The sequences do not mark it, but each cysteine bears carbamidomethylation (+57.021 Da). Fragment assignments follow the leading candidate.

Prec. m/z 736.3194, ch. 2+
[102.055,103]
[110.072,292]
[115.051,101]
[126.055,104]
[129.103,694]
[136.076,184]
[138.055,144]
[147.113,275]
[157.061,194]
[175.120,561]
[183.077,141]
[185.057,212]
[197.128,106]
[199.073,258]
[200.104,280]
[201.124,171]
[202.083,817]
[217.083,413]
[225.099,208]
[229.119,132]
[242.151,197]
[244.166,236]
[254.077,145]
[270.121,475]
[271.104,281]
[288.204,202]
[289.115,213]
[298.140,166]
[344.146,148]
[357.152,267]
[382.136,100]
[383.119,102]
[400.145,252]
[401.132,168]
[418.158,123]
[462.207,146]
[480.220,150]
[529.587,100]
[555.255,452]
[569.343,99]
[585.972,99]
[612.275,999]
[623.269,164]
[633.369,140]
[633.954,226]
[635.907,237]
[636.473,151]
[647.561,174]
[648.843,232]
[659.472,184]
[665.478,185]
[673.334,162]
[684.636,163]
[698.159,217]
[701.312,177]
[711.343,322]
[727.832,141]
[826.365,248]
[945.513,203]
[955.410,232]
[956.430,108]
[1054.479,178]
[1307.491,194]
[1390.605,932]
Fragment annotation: 270.121 is y_2 +HN, 357.152 is y_3 +S, 555.255 is y_5 +PT, 612.275 is y_6 +G, 711.343 is y_7 +V, 826.365 is y_8 +D, 955.410 is y_9 +E, 1054.479 is y_10 +V, 202.083 is b_2 +SN, 289.115 is b_3 +S, 418.158 is b_4 +E, 115.051 is y_1-H2O, 185.057 is b_2-NH3, 271.104 is b_3-H2O, 400.145 is b_4-H2O, 401.132 is b_4-NH3, 344.146 is internal VED, 102.055 is E immonium, 110.072 is H immonium
Best match: SNSEVEDVGPTSHN
Confidence: almost certain
Other contenders: -
Molecular formula: C58H90N18O27
Mass error: +1.3 ppm
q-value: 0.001
Neutral mass: 1470.624 Da
Termini: one end was not made by the enzyme
Order not fixed by the main ion series: S1-N2, P10-T11, H13-N14

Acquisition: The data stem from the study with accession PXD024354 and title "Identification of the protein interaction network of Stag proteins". Biological source: Homo sapiens. The study maps chromatin-bound STAG1 (SA1) interaction partners in HCT116 cells with and without acute auxin-induced RAD21 (cohesin) degradation. SA1 immunoprecipitations from untreated, auxin-treated, control siRNA and SA1 siRNA cells, plus IgG mock pulldowns, were compared by label-free quantification in three biological replicates. Experimental condition: strain: HCT116 RAD21-mAID-mClover OsTIR1; material: chromatin-bound protein immunoprecipitate. Peptides were generated by digestion with trypsin. Data acquired on Q Exactive. These are deconvoluted peaks, so an ion of higher charge, the precursor included, can appear at its 1+ m/z.